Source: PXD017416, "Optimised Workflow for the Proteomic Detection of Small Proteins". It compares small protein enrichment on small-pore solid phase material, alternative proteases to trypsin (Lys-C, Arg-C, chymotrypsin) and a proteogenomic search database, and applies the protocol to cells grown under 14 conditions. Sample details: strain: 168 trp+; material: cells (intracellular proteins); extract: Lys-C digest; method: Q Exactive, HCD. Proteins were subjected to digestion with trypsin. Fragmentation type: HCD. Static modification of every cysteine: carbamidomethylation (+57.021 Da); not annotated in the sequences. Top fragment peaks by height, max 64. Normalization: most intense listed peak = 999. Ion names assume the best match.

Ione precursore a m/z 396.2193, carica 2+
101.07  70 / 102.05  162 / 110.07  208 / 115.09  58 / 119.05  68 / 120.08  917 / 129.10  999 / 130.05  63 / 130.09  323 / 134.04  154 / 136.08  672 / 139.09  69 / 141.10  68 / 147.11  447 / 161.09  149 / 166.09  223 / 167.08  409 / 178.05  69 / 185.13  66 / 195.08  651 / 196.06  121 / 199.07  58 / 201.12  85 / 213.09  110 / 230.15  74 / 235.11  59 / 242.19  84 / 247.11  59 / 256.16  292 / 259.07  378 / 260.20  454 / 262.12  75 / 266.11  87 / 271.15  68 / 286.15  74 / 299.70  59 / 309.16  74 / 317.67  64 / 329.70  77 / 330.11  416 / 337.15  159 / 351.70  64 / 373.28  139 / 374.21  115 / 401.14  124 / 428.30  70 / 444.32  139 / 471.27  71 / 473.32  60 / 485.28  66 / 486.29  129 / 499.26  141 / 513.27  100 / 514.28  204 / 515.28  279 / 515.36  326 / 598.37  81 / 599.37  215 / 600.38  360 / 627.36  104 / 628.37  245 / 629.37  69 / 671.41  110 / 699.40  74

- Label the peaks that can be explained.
  147.11 [y1 +K], 260.20 [y2 +L], 373.28 [y3 +I], 444.32 [y4 +A], 515.36 [y5 +A], 129.10 [y1-H2O], 130.09 [y1-NH3], 242.19 [y2-H2O], 213.09 [b2-CH4SO], 259.07 [b2-H2O], 330.11 [b3-H2O], 401.14 [b4-H2O], 102.05 [a1], 256.16 [AAI internal]

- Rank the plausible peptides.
  EM[+15.9949]AAILK, 99%

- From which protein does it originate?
  Large ribosomal subunit protein uL4 (rplD, P42921), residues 138 to 144.

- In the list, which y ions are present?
  y1, y2, y3, y4 and y5.

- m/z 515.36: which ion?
  The ion y5 gives the peak at m/z 515.36; it corresponds to the last 5 residues (AAILK), charge 1+.